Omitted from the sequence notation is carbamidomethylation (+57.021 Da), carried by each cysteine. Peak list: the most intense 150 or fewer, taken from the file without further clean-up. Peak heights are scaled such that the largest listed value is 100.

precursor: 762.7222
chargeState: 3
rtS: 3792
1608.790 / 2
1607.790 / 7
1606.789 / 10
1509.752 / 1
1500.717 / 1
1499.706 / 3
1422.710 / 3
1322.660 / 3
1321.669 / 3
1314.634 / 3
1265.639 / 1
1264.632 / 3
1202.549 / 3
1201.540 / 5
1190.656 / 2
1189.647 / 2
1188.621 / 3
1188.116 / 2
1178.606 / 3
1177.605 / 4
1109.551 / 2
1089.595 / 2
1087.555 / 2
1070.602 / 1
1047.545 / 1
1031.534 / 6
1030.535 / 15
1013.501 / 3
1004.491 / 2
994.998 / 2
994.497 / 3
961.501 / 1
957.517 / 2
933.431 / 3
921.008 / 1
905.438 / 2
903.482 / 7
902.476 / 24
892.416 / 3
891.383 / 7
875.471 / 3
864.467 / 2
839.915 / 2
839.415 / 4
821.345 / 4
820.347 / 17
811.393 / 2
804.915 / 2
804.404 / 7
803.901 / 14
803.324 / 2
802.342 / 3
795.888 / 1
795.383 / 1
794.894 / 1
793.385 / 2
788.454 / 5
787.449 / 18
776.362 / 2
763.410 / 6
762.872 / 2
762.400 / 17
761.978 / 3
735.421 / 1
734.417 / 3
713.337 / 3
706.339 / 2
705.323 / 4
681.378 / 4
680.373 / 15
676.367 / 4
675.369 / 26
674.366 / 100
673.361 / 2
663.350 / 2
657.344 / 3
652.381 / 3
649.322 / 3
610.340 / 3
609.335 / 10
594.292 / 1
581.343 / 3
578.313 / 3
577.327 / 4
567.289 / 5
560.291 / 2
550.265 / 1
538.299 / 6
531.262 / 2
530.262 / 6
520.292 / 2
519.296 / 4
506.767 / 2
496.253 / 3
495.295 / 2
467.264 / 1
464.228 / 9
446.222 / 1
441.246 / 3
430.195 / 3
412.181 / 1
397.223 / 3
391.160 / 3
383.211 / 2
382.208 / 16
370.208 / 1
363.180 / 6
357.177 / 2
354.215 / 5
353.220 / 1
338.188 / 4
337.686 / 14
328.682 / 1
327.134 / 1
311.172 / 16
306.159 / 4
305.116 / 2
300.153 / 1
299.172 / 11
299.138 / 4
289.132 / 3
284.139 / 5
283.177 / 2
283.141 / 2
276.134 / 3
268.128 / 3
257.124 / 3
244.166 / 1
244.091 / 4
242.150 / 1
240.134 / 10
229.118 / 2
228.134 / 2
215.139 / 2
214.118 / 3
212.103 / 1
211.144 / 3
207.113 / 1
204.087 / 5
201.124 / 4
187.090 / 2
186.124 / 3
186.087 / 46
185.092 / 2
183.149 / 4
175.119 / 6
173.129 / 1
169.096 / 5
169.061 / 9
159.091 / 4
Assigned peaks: 175.119 y_1 +R, 306.159 y_2 +M, 363.180 y_3 +G, 464.228 y_4 +T, 674.366 y_6 +PL, 337.686 y_6++, 787.449 y_7 +I, 902.476 y_8 +D, 1030.535 y_9 +Q, 1177.605 y_10 +F, 1264.632 y_11 +S, 1321.669 y_12 +G, 1422.710 y_13 +T, 1606.789 y_15 +PS, 803.901 y_15++, 839.415 y_16++ +A, 994.497 y_20++, 186.087 b_2 +GQ, 299.172 b_3 +L, 467.264 b_5 +PA, 538.299 b_6 +A, 609.335 b_7 +A, 680.373 b_8 +A, 1109.551 b_13, 1499.706 b_16 +FQD, 289.132 y_2-NH3, 446.222 y_4-H2O, 560.291 y_5-NH3, 657.344 y_6-NH3, 328.682 y_6-H2O++, 1013.501 y_9-NH3, 506.767 y_9-H2O++, 794.894 y_15-H2O++, 795.383 y_15-NH3++, 169.061 b_2-NH3, 520.292 b_6-H2O, 663.350 b_8-NH3, 581.343 a_7, 652.381 a_8, 169.096 internal-PA, 183.149 internal-LP-CO, 185.092 internal-PS, 201.124 internal-DI-CO, 211.144 internal-LP, 214.118 internal-AAA, 215.139 internal-LT, 229.118 internal-DI, 240.134 internal-PAA, 242.150 internal-QL, 244.091 internal-QD, 276.134 internal-FQ, 311.172 internal-PAAA, 353.220 internal-LPAA, 357.177 internal-QDI, 382.208 internal-PAAAA, 391.160 internal-FQD, 430.195 internal-PSTGS, 187.090 b_2 13C, 338.188 y_6++ 13C, 383.211 internal-PAAAA 13C, 610.340 b_7 13C, 675.369 y_6 13C, 676.367 y_6 13C2, 681.378 b_8 13C, 788.454 y_7 13C, 795.888 y_15-NH3++ 13C, 804.404 y_15++ 13C, 839.915 y_16++ 13C, 903.482 y_8 13C, 994.998 y_20++ 13C, 1031.534 y_9 13C, 1178.606 y_10 13C, 1265.639 y_11 13C, 1500.717 b_16 13C, 1607.790 y_15 13C, 1608.790 y_15 13C2
Suggested sequence: GQLPAAAAPSTGSFQDIPLTGMR - confident, 99%
Calculated mass: 2285.1474 Da
Precursor mass error: -1.2 ppm
Intensity explained: 71%
Source protein: dihydrolipoyllysine-residue acetyltransferase (PSYICH_LOCUS13433, A0A9P0D801)
Position in protein: 265-287
Organism: Psylliodes chrysocephalus
Measured neutral mass: 2285.145 Da

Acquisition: The origin of the sample is Psylliodes chrysocephalus. Sample conditions: material: whole body, adult females (pool of 4). Enzyme used for proteolysis: trypsin. Data were collected with HCD fragmentation on Q Exactive.